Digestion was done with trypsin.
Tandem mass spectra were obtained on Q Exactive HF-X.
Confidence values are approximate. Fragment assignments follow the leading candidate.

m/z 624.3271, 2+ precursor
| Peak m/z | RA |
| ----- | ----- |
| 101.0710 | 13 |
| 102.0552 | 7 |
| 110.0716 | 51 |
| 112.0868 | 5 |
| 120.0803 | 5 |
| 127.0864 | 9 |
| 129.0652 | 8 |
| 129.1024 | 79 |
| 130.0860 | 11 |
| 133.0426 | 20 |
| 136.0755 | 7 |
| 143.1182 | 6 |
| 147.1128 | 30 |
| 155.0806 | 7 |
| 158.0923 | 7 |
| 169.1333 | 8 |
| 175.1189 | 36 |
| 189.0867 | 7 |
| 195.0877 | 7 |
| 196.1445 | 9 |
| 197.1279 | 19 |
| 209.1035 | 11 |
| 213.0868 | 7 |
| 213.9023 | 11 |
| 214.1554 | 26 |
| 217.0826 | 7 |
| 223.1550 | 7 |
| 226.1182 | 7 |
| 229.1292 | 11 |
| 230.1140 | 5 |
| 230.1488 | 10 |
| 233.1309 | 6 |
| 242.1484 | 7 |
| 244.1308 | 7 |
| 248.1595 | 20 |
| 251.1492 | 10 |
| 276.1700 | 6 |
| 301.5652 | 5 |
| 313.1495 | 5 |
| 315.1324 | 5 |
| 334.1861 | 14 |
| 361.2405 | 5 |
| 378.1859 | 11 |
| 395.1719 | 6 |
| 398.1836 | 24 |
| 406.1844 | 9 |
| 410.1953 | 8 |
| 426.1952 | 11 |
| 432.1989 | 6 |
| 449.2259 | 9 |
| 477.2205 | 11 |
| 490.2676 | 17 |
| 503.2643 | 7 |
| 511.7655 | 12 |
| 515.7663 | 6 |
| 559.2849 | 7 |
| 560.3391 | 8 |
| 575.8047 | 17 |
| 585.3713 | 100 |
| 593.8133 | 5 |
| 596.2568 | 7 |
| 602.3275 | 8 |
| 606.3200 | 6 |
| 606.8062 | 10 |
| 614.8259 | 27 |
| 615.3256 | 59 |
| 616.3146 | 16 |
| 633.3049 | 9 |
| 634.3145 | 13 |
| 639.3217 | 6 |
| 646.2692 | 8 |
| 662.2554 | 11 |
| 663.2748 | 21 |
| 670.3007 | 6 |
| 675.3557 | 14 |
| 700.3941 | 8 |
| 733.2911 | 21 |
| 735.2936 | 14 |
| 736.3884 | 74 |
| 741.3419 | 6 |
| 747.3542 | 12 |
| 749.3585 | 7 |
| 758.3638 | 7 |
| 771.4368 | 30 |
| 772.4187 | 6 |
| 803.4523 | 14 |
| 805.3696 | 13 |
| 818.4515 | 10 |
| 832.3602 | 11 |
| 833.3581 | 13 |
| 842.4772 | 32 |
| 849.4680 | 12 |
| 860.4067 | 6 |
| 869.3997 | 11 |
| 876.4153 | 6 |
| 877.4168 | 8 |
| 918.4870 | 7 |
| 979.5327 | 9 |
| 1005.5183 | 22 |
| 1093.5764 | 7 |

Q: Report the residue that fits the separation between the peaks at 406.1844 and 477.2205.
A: The gap is 71.0361, which matches alanine (A), residue mass 71.0371.

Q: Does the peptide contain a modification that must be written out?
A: The answer is no.

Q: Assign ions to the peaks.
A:
* 175.1189 = y1 +R
* 276.1700 = y2 +T
* 585.3713 = y5 +PIV
* 700.3941 = y6 +D
* 771.4368 = y7 +A
* 842.4772 = y8 +A
* 979.5327 = y9 +H
* 490.2676 = y9²⁺
* 1093.5764 = y10 +N
* 155.0806 = b2 +GP
* 406.1844 = b4 +NH
* 477.2205 = b5 +A
* 663.2748 = b7 +AD
* 158.0923 = y1-NH3
* 127.0864 = a2
* 378.1859 = a4
* 449.2259 = a5
* 615.3256 = p-H2O²⁺
* 110.0716 = imm H
* 112.0868 = imm R-NH3

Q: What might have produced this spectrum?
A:
1. GPNHAADPIVTR	confident, 99%

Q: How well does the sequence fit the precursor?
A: The computed m/z is 624.3282; the error is therefore -1.8 ppm.

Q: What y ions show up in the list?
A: y1, y2, y5, y6, y7, y8, y9 and y10.

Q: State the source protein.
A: Nudix hydrolase domain-containing protein (DPMN_008342, A0A9D4MZ36, Dreissena polymorpha), residues 113 to 124.